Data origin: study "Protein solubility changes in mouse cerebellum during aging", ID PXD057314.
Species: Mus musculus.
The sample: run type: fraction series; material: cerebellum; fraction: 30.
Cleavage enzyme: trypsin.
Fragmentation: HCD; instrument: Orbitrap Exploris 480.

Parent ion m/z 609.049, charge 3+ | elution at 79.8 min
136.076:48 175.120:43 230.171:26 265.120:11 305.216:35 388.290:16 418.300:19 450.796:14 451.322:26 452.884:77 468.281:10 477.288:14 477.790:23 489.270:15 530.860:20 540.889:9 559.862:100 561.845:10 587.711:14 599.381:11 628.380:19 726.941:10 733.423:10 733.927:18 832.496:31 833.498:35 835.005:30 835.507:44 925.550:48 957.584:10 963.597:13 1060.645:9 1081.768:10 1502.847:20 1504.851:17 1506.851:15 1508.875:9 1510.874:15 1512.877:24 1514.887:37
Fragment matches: y1 +R 175.120; y6 628.380; y9 +PLS 925.550; b1 +[TMTpro]-Y 468.281; b2++ +K[TMTpro] 450.796; b5++ +PLS 599.381; b8++ +PSA 726.941; Y immonium 136.076; cleaved tag 305.216
Top candidate: [TMTpro]-YK[TMTpro]PLSPSAVVR - secure, 99%
PTMs: a TMTpro tag on the N-terminus and a TMTpro tag on K2 | Molecular formula: C72[13C]14H143N17[15N]4O21 | Matched intensity: 25% | Backbone bonds with an ion: 5 of 10 | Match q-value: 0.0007 | Source protein: LRAT domain containing 1 (Lratd2, D3YXJ5) | Location: 173-183 | Organism: Mus musculus | Precursor neutral mass: 1824.125 Da | Residues the ladder does not order: P3-S5, P6-A8